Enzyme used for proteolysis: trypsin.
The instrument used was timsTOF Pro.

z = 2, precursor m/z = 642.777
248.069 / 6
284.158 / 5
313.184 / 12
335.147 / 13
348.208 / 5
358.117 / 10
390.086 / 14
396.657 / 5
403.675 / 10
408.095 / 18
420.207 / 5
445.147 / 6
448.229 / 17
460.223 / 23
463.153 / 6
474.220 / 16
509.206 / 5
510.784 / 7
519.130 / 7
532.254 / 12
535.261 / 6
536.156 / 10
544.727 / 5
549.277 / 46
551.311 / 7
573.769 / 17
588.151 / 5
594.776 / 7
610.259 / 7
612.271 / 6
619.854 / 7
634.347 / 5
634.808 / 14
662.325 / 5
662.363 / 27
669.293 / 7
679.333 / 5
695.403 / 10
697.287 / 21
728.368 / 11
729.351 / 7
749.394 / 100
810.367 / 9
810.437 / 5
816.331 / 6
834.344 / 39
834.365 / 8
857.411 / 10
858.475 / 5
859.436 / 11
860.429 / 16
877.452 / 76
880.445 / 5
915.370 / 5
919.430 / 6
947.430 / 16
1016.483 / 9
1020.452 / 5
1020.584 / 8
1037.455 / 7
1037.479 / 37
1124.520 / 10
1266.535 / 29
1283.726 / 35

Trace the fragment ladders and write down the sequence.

The precursor has m/z 642.777 and charge 2+, which gives a neutral mass of 1283.539 Da.

From the C-terminus, the y series, with water plus one proton (19.018) as its origin:
y2 335.147: +316.129 = a gap consistent with C(+57.02) + R
y3 448.229: +113.082 = L/I
y4 549.277: +101.048 = T
y5 662.363: +113.086 = L/I
y6 749.394: +87.031 = S
y7 877.452: +128.058 = Q
y8 1037.479: +160.027 = C(+57.02)
y9 1124.520: +87.041 = S
Subtracting the last y ion from MH+: 160.03 = C(+57.02)

For the b series, read from the N-terminus and start from a proton (1.007):
b2 248.069: +247.062 = a gap consistent with C(+57.02) + S
b3 408.095: +160.026 = C(+57.02)
b4 536.156: +128.061 = Q

What the steps support is C[+57.0215]SC[+57.0215]QSLTL{316.129}; they leave the rest open. Each L may be isoleucine.

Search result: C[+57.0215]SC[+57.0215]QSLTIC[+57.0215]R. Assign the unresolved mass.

C[+57.0215]R weighs 316.132, for the gap of 316.129.
Calculated mass 1283.542 Da; observed 1283.539 Da.

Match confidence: confident, 99%
Annotated peaks: b2 = 248.069; y2 = 335.147; b3-H2O = 390.086; b3 = 408.095; y3 = 448.229; b4-NH3 = 519.130; y4-NH3 = 532.254; b4 = 536.156; y4 = 549.277; y5 = 662.363; y6 = 749.394; y7-H2O = 859.436; y7-NH3 = 860.429; y7 = 877.452; y8-NH3 = 1020.452; y8 = 1037.479; y9 = 1124.520